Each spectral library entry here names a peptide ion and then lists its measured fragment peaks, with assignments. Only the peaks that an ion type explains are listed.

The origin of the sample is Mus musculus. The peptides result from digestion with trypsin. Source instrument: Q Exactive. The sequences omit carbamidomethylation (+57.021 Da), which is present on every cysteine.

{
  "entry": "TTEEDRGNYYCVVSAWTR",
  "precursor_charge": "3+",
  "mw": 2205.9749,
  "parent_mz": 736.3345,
  "mz": [159.092, 175.107, 175.120, 185.092, 203.103, 227.067, 231.098, 245.077, 259.141, 276.168, 314.135, 324.101, 445.220, 462.249, 533.283, 533.726, 620.315, 686.755, 701.376, 719.383, 816.385, 818.451, 873.906, 903.385, 938.433, 960.474, 978.484, 994.435, 1002.952, 1038.451, 1066.439, 1141.549, 1142.558, 1201.518, 1229.498, 1389.541],
  "ab": [12, 19, 13, 15, 22, 4, 3, 5, 8, 5, 9, 3, 4, 21, 32, 5, 99, 3, 3, 100, 4, 56, 4, 26, 13, 5, 50, 11, 29, 16, 33, 4, 5, 9, 25, 9],
  "ann": ["W immonium", "a2", "y1", "b2-H2O", "b2", "internal-ED-H2O", "internal-TE", "internal-ED", "y2-NH3", "y2", "b3-H2O", "internal-YC", "y3-NH3", "y3", "y4", "b9^2", "y5", "b11-NH3^2", "y6-H2O", "y6", "y13^2", "y7", "y14^2", "b8", "y15^2", "y8-H2O", "y8", "y16-NH3^2", "y16^2", "a9", "b9", "y9", "y9+i", "a10", "b10", "b11"]
}
How sure: secure